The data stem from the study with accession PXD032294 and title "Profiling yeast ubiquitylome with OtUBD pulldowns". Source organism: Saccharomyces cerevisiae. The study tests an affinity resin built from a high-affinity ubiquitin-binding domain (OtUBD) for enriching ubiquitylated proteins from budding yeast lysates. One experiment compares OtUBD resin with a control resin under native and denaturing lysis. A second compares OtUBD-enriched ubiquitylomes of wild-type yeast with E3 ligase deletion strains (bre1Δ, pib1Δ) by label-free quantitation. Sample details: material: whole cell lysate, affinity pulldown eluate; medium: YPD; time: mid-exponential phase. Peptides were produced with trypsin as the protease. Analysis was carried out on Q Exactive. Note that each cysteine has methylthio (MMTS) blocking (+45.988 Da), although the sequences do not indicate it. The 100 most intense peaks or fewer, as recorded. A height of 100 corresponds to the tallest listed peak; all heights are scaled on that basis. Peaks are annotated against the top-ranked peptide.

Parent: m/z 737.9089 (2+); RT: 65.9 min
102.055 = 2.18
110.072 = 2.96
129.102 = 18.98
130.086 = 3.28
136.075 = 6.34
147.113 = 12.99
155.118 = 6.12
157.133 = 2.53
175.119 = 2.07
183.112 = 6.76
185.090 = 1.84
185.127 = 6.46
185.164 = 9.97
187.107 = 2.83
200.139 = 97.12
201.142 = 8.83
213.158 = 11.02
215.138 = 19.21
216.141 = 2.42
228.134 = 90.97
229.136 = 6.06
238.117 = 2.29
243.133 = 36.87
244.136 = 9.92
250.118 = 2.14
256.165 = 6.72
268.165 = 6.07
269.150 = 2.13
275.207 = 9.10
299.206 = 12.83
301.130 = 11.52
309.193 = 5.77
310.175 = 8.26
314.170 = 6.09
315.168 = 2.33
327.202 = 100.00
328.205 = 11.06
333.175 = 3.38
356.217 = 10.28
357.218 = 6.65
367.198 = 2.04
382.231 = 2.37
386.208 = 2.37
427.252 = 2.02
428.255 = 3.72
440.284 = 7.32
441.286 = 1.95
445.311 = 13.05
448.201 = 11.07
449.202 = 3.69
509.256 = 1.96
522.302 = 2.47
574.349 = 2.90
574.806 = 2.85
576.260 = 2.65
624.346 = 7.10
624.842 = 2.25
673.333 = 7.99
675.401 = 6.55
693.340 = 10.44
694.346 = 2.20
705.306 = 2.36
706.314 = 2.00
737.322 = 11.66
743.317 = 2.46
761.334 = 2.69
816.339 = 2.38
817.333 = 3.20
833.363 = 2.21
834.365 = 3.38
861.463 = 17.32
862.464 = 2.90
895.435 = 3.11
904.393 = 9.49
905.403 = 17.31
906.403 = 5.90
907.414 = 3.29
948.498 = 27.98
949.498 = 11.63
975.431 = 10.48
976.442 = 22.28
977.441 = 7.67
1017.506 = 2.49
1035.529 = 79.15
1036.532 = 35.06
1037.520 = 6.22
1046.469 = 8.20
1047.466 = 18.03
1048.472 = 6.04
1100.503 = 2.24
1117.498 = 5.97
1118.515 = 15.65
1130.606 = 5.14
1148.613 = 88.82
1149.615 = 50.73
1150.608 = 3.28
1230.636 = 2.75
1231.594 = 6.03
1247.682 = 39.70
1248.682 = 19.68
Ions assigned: y1 +K = 147.113; y2 +K = 275.207; y4 +GI = 445.311; y5 +E = 574.349; y6 +T = 675.401; y8 +GE = 861.463; y9 +S = 948.498; y10 +S = 1035.529; y11 +L = 1148.613; y11^2 = 574.806; y12 +V = 1247.682; y12^2 = 624.346; b2 +NL = 228.134; b3 +V = 327.202; b4 +L = 440.284; y1-H2O = 129.102; y1-NH3 = 130.086; y11-H2O = 1130.606; b3-H2O = 309.193; b3-NH3 = 310.175; a2 = 200.139; a3 = 299.206; int. LV-CO = 185.164; int. LV = 213.158; immonium E = 102.055; a2 13C = 201.142; b2 13C = 229.136; b3 13C = 328.205; b4 13C = 441.286; y12^2 13C = 624.842; y8 13C = 862.464; y9 13C = 949.498; y10 13C = 1036.532; y11 13C = 1149.615; y12 13C = 1248.682
Rank 1: NLVLSSGETEGIKK (very strong, 99%)
PTMs: none; Formula: C63H111N17O23; Monoisotopic mass: 1473.8039 Da; Precursor mass error: -0.4 ppm; Source protein: Transcriptional activator of sulfur metabolism MET4 (MET4, P32389); Position in protein: 644-657; Measured neutral mass: 1473.803 Da